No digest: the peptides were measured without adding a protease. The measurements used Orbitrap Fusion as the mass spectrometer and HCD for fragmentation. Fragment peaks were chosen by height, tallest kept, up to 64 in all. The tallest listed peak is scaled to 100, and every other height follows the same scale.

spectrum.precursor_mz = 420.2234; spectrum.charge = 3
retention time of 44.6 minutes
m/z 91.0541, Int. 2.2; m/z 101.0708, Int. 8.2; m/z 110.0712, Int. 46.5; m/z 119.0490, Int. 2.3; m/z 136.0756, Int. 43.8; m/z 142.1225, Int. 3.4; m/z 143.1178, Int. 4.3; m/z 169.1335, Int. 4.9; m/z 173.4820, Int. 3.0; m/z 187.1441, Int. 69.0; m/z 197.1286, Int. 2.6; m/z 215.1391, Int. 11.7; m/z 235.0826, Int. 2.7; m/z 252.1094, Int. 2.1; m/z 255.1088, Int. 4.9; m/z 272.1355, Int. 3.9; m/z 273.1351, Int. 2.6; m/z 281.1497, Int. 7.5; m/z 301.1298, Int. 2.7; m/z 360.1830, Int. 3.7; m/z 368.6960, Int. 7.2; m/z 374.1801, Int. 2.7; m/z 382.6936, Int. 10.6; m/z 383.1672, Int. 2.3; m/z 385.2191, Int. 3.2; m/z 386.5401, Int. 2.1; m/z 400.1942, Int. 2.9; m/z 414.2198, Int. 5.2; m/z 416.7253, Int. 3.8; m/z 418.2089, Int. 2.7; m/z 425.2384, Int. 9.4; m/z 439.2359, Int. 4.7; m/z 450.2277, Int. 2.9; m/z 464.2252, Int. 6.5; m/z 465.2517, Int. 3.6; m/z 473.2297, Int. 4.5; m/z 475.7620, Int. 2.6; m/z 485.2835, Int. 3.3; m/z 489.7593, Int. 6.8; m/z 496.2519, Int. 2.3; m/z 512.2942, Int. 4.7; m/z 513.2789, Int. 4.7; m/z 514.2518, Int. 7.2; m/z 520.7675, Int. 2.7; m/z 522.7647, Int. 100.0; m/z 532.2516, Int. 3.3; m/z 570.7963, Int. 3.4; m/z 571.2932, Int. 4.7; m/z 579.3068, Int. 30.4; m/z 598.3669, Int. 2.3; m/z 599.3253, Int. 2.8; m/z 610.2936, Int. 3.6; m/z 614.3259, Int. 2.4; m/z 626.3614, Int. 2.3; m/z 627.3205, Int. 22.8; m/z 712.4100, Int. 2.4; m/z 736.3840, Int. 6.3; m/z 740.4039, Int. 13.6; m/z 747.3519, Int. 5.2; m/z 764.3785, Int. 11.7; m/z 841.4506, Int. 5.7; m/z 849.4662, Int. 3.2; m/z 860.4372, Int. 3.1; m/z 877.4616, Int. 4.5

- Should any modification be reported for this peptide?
  Nope.

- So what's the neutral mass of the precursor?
  A neutral mass of 1257.648 Da follows from (m/z − 1.00728) × 3.

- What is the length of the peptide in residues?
  Its length is 10 residues.

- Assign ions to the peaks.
    281.1497 y2 +YV
  418.2089 y3 +H
  532.2516 y4 +N
  465.2517 y7^2+ +RQL
  522.7647 y8^2+ +D
  579.3068 y9^2+ +L
  386.5401 y9^3+
  215.1391 b2 +TL
  614.3259 b5 +DRQ
  841.4506 b7 +LN
  489.7593 b8^2+ +H
  571.2932 b9^2+ +Y
  514.2518 y8-17^2+
  570.7963 y9-17^2+
  197.1286 b2-18
  187.1441 a2
  414.2198 precursor-18^3+
  252.1094 int. NH
  272.1355 int. DR
  273.1351 int. HY-28
  301.1298 int. HY
  385.2191 int. LDR
  400.1942 int. DRQ
  512.2942 int. RQLN
  513.2789 int. LDRQ
  101.0708 Imm-Q
  110.0712 Imm-H
  136.0756 Imm-Y

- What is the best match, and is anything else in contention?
  TLDRQLNHYV
Probability: 0.99